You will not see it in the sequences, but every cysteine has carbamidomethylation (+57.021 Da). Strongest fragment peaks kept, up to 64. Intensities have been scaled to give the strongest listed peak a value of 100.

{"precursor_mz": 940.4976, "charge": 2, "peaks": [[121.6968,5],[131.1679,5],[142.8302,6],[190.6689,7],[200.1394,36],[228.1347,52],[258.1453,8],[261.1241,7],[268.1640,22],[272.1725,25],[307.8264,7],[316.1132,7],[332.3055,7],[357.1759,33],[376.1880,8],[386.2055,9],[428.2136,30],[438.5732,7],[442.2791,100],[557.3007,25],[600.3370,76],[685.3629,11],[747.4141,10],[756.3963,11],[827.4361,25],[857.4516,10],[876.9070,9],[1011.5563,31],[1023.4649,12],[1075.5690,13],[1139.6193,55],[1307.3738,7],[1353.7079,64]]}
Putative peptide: NLEAVDVQALAAGAN[Deamidated]AVPR (high, 99%)
Molecular formula: C80H134N24O28
Calculated mass: 1878.9799 Da
Mass error: +0.4 ppm
Explained intensity: 70%
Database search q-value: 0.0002
Observed mass: 1878.981 Da
Order not fixed by the main ion series: N1-L2, D6-V7, A9-L10, G13-A14, A16-V17, P18-R19
Fragment matches: 442.2791 y4, 1353.7079 y14, 1139.6193 y12, 228.1347 b2, 200.1394 a2, 357.1759 b3, 1011.5563 y11, 428.2136 b4, 272.1725 y2, 557.3007 y5, 827.4361 y9, 268.1640 internal-AVP, 756.3963 y8, 685.3629 y7

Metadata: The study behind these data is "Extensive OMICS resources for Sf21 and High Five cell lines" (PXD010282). The study's record names Spodoptera frugiperda and Trichoplusia ni. Sample conditions: strain: High Five; material: cells; extract: tryptic peptides, high pH reversed-phase prefractionated; method: MaxQuant Andromeda peak list, HCD FTMS. Digestion: trypsin. Note that fragments of known charge are reported as if singly charged.